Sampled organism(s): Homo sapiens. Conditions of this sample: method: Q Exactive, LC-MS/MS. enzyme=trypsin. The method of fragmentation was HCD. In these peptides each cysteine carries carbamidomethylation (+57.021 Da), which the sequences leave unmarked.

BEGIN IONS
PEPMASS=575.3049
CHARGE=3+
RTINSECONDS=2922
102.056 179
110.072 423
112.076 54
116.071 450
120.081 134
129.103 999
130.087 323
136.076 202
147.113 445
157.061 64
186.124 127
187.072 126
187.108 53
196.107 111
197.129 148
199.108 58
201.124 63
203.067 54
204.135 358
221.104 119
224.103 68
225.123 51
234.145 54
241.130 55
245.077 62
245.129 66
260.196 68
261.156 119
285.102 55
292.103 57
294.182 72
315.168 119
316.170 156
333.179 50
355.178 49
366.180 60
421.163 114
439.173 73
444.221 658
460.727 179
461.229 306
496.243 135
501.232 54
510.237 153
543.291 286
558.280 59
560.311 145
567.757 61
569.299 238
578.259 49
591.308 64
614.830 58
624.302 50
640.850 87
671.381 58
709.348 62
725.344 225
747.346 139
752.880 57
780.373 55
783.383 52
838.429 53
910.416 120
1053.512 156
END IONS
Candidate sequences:
  TRADVKGGTLTQYEGK | confident, 99%
Mods: none | Elemental formula: C73H122N22O26 | Mass error: +1.6 ppm | Intensity explained: 58% | Taxon: Homo sapiens
Fragment ions:
- y1, 147.11
- y2, 204.14
- y3, 333.18
- y4, 496.24
- y5, 624.30
- y6, 725.34
- y7, 838.43
- y10, 1053.51
- y11++, 591.31
- y12++, 640.85
- b4, 444.22
- b5, 543.29
- b6, 671.38
- b12++, 614.83
- y1-H2O, 129.10
- y1-NH3, 130.09
- y2-H2O, 186.12
- y2-NH3, 187.11
- y3-H2O, 315.17
- y8-H2O++, 461.23
- b2-NH3, 241.13
- parent-H2O+++, 569.30
- internal-AD, 187.07
- imm. E, 102.06
- imm. Y, 136.08